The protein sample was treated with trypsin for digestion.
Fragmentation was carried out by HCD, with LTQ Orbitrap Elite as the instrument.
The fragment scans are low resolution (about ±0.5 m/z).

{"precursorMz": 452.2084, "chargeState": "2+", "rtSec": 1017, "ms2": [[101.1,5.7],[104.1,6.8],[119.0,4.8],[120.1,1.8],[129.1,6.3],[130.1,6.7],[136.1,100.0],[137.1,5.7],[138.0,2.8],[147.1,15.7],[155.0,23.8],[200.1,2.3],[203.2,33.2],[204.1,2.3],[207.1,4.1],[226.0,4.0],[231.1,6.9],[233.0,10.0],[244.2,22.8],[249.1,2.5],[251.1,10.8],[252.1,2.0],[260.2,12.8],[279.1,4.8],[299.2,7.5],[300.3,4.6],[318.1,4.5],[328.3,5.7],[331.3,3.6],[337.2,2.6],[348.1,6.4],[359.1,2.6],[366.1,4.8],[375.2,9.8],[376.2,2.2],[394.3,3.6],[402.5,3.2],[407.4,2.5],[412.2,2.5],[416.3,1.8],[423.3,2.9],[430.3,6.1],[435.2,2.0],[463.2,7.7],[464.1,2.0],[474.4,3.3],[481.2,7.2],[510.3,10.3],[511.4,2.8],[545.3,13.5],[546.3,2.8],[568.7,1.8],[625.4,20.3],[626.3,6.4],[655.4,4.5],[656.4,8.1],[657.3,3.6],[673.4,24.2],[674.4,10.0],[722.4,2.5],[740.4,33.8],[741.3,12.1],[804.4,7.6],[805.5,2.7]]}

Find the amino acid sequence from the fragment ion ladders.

From precursor m/z 452.2084 and charge 2+, the neutral mass comes to 902.402 Da.

y series (read from the C-terminus; start 19.018, water plus a proton):
y1 147.1: +128.1 = K/Q
y2 260.2: +113.1 = L/I
y3 423.3: +163.1 = Y
y4 510.3: +87.0 = S
y5 625.4: +115.1 = D
y6 740.4: +115.0 = D
The gap from the last y ion to the whole peptide (MH+) is 163.0, which corresponds to Y

Here is the b series, read from the N-terminus and starting from a proton (1.007):
b2 279.1: +278.1 = a gap (could be D + Y, or F + M, or M + M(+15.99), in either order)
b3 394.3: +115.2 = D
b4 481.2: +86.9 = S
Remaining mass between the last b ion and MH+ - H2O: 404.2 = an open gap

The match is YDDSYIK (calculated mass 902.402 Da). The steps do not tell L from I or K from Q, so the letters chosen there are not shown by the ladders.

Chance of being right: 0.99
Identified fragments: 129.1 -> y1-18 | 130.1 -> y1-17 | 147.1 -> y1 | 251.1 -> a2 | 260.2 -> y2 | 279.1 -> b2 | 366.1 -> a3 | 394.3 -> b3 | 423.3 -> y3 | 463.2 -> b4-18 | 464.1 -> b4-18+i | 481.2 -> b4 | 510.3 -> y4 | 511.4 -> y4+i | 625.4 -> y5 | 722.4 -> y6-18 | 740.4 -> y6 | 741.3 -> y6+i